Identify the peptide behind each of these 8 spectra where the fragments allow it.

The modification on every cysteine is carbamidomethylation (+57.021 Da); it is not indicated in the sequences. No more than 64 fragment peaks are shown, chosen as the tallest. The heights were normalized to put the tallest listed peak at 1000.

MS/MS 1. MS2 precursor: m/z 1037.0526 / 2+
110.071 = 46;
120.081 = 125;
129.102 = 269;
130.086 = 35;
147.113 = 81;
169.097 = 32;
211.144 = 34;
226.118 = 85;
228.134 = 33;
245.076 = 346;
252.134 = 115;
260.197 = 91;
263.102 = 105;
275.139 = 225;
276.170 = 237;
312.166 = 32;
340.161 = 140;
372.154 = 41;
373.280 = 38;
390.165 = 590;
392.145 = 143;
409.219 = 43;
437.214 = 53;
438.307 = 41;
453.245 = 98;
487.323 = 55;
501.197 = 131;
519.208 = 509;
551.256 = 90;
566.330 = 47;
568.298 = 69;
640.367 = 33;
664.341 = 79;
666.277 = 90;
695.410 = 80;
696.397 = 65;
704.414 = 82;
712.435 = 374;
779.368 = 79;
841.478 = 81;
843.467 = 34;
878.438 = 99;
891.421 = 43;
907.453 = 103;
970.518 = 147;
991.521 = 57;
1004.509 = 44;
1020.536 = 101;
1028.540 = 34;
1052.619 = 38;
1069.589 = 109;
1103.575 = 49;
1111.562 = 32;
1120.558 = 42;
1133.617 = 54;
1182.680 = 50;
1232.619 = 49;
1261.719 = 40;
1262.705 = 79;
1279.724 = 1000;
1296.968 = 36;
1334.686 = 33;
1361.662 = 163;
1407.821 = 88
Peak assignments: y1 147.113; y2 260.197; y3 373.280; y4 487.323; y6 712.435; y7 841.478; y8 970.518; y9 1069.589; y10 1182.680; y11 1279.724; y11^2 640.367; y12 1407.821; y12^2 704.414; b2 275.139; b3 390.165; b4 519.208; b5 666.277; b7 891.421; b8 1004.509; b9 1103.575; b10 1232.619; b11 1361.662; b15^2 907.453; y1-18 129.102; y1-17 130.086; y6-17 695.410; y11-18 1261.719; y11-17 1262.705; b3-18 372.154; b4-18 501.197; parent-17^2 1028.540; internal PL 211.144; internal PQ 226.118; internal NL 228.134; internal DE 245.076; internal FD 263.102; internal FK 276.170; internal PQN 340.161; internal FDE 392.145; internal KPLV 438.307; internal PQNL 453.245; internal PQNLI 566.330; internal PLVEE 568.298; F immonium 120.081
Top candidate: [Formyl]-VFDEFKPLVEEPQNLIK
Conf.: 85%
Mass error: +3.7 ppm; Cleavages seen: 14 of 16; Neutral mass: 2072.091 Da

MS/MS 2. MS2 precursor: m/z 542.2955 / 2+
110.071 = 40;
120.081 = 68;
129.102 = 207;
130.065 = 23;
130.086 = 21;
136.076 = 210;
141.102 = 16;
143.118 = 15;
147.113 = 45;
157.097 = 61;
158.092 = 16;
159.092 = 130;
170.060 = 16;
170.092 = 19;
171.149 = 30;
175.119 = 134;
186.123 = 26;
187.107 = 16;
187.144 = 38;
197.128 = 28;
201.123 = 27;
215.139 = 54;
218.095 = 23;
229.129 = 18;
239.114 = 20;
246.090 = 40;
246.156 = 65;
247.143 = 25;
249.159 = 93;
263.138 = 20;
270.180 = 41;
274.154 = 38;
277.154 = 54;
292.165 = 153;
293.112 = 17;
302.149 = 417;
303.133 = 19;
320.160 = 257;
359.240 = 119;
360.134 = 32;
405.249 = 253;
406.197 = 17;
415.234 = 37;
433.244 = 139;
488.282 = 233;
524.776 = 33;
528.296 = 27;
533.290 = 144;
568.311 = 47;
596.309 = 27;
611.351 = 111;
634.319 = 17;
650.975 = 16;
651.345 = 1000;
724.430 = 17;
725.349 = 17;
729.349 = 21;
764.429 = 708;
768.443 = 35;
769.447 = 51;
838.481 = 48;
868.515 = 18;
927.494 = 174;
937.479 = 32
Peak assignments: y1 175.119; y2 246.156; y3 359.240; y4 488.282; y5 651.345; y6 764.429; y7 927.494; b1 157.097; b2 320.160; b3 433.244; b4 596.309; b5 725.349; y1-17 158.092; y2-17 229.129; y5-17 634.319; b2-18 302.149; b2-17 303.133; b3-18 415.234; a1 129.102; a2 292.165; a3 405.249; a4 568.311; parent-18^2 533.290; internal YL-28 249.159; internal YL 277.154; internal YE 293.112; internal LYE 406.197; Y immonium 136.076
Top candidate: [Formyl]-KYLYEIAR
Conf.: 70%
Other contenders: K[Formyl]YLYEIAR (15%)
The doubt is over which residue is modified.
Neutral mass: 1082.576 Da

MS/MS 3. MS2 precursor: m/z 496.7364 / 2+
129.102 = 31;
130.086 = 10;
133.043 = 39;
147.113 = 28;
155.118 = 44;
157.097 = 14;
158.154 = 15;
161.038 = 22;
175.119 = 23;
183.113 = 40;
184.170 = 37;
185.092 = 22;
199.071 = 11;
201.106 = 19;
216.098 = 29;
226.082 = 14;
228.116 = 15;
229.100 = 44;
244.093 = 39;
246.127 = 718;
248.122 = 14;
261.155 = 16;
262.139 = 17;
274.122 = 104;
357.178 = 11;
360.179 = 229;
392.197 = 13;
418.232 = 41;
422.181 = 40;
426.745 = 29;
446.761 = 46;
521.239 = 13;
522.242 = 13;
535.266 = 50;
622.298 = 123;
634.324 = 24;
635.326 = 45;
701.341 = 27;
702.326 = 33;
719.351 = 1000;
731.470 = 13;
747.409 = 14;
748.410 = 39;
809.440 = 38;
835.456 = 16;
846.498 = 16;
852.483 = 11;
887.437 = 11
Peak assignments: y1 175.119; y3 422.181; y4 535.266; y5 622.298; y6 719.351; y6^2 360.179; b2 274.122; y6-18 701.341; y6-17 702.326; a1 133.043; a2 246.127; internal PS-28 157.097; internal PS 185.092
Top candidate: CLPSLSCR
Conf.: 99%
Mass error: +0.3 ppm; Cleavages seen: 5 of 7; Neutral mass: 991.458 Da; Cleavage: one end was not made by the enzyme

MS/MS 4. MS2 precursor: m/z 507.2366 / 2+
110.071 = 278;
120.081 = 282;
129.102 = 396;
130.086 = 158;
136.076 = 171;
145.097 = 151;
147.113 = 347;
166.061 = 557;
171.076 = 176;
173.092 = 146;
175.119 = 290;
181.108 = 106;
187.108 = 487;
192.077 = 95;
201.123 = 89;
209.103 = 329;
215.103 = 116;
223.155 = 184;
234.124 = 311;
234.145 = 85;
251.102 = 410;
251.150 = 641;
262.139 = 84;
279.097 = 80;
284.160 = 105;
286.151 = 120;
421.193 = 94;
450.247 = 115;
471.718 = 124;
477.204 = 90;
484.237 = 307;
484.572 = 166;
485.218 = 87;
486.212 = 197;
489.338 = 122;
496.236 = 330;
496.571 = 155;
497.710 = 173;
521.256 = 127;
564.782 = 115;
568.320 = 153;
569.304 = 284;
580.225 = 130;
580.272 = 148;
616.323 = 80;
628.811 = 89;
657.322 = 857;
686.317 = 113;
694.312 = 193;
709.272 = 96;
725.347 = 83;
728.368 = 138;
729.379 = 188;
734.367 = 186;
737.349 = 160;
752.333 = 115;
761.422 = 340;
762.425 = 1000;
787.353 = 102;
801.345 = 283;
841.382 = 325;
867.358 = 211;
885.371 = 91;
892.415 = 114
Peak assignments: none
Top candidate: none found
Neutral mass: 1012.459 Da

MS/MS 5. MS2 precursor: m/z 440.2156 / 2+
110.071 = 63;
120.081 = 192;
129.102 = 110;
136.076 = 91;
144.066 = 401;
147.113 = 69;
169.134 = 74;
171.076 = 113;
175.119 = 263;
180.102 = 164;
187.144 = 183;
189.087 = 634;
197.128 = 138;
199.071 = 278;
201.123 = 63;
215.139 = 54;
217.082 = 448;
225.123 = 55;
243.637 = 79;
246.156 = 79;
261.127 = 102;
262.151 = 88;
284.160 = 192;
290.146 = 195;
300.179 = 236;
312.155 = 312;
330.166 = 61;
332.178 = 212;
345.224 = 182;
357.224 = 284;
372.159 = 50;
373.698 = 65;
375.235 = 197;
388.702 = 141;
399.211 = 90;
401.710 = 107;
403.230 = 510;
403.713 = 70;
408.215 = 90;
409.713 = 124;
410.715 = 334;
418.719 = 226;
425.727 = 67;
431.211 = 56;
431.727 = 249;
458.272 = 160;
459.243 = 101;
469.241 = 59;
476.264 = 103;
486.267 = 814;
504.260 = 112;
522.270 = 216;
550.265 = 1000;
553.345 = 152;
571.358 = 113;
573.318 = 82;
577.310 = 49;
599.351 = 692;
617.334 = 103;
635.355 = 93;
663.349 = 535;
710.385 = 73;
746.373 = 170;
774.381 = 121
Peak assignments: y1 175.119; y2 290.146; y3 403.230; y4 550.265; y5 663.349; y5^2 332.178; b2 217.082; b3 330.166; y4-64 486.267; y5-64 599.351; y5-64^2 300.179; y6-18^2 373.698; b2-18 199.071; b3-18 312.155; a2 189.087; parent-64^2 408.215; parent-18^2 431.211
Top candidate: DTLM[Oxidation]IS[Formyl]R
Conf.: 90%
Mass error: -0.1 ppm; Cleavages seen: 5 of 6; Neutral mass: 878.417 Da

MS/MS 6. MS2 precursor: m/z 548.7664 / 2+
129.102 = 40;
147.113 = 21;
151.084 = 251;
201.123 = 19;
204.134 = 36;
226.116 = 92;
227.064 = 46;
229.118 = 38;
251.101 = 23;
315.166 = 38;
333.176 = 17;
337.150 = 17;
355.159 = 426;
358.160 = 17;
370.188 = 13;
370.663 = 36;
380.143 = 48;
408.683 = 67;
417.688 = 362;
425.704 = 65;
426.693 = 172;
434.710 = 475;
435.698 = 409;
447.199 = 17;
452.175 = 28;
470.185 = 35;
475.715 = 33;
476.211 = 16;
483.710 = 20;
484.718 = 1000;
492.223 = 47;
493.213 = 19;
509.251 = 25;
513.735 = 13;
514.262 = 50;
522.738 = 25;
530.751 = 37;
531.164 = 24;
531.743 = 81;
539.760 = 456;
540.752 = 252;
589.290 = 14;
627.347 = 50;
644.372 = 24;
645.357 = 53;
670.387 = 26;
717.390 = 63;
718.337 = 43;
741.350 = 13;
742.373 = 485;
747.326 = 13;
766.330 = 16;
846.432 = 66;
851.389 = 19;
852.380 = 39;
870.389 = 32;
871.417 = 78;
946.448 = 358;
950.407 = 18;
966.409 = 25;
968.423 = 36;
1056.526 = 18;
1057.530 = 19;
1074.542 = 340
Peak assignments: y1 147.113; y2 204.134; y3 355.159; y4 470.185; y6^2 370.188; y7^2 434.710; y8^2 492.223; b2 229.118; b3 358.160; b4 514.262; b5 627.347; b6 742.373; b7^2 447.199; b8^2 475.715; y1-18 129.102; y3-18 337.150; y4-18 452.175; y7-17 851.389; y7-18^2 425.704; y8-17 966.409; y8-17^2 483.710; a2 201.123; parent-18^2 539.760; internal LDE[Cation:Na] 380.143
Top candidate: LDERLDEGK with a sodium ion in place of a proton (+21.982 Da) (unlocalised)
Conf.: 45%
Other contenders: LDELRDEGK with a sodium ion in place of a proton (+21.982 Da); the site is not settled (30%)
Two adjacent residues could be the other way round.
Neutral mass: 1095.518 Da

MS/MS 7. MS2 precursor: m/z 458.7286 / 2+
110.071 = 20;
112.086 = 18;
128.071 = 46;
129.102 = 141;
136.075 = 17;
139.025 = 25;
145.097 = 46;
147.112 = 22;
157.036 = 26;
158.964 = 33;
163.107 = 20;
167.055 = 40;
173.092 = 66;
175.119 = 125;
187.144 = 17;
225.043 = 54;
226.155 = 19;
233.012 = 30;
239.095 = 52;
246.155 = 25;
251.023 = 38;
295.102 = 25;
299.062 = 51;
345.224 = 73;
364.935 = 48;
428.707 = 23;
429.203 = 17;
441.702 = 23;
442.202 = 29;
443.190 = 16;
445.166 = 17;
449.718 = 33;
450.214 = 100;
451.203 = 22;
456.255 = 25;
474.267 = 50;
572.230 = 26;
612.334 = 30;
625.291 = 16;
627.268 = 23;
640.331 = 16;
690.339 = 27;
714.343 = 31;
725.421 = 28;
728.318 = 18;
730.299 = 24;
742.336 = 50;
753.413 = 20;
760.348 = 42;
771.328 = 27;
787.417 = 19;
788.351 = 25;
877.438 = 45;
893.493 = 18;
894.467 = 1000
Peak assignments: y1 175.119; y2 246.155; y3 345.224; y4 474.267; y5 625.291; y6 788.351; b3 443.190; b4 572.230; b6 742.336; y4-18 456.255; y6-17 771.328; a6 714.343; parent-18^2 449.718; parent-17^2 450.214; R-17 immonium 112.086; Y immonium 136.075
Top candidate: KYEEVAR + a sodium ion in place of a proton (+21.982 Da) (site open)
Conf.: 90%
Neutral mass: 915.443 Da

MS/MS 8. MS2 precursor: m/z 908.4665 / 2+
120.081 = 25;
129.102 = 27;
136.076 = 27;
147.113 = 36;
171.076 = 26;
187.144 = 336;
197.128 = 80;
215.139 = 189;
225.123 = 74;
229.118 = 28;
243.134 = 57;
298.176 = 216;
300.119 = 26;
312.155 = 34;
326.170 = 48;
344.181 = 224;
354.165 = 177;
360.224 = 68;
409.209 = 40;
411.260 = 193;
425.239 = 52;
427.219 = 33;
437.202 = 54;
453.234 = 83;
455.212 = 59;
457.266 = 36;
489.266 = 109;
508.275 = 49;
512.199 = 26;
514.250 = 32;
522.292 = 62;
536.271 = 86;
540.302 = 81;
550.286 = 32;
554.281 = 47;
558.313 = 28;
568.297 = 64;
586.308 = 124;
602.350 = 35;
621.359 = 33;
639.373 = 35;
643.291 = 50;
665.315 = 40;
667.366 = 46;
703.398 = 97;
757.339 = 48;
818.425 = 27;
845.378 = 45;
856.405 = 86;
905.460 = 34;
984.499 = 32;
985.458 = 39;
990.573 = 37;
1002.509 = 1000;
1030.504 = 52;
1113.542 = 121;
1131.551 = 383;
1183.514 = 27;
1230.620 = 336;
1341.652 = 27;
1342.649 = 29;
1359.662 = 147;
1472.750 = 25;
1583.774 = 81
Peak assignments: y1 147.113; y3 360.224; y4 489.266; y5 602.350; y6 703.398; y7 818.425; y8 905.460; y8^2 453.234; y9 1002.509; y10 1131.551; y11 1230.620; y12 1359.662; y13 1472.750; b2 215.139; b3 344.181; b4 457.266; b5 586.308; y1-18 129.102; y9-18 984.499; y12-18 1341.652; y14-18 1583.774; b2-18 197.128; b3-18 326.170; b5-18 568.297; b6-18 667.366; a2 187.144; a5 558.313; internal IT[Formyl]-18 225.123; internal EV 229.118; internal IT[Formyl] 243.134; internal PSD 300.119; internal EVEP 455.212; internal PSDTI 514.250; internal PSDTIE 643.291; y12-18 13C 1342.649
Top candidate: TIT[Formyl]LEVEPSDTIENVK
Conf.: 70%
Other contenders: T[Formyl]ITLEVEPSDTIENVK (10%); [Formyl]-TITLEVEPSDTIENVK (10%)
The doubt is over which residue is modified.
Neutral mass: 1814.918 Da

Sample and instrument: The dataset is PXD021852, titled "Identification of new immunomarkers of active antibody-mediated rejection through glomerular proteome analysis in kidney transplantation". The biological source of the sample is Homo sapiens. Enzymatic digestion was performed using trypsin. Data acquired on Orbitrap Fusion Lumos.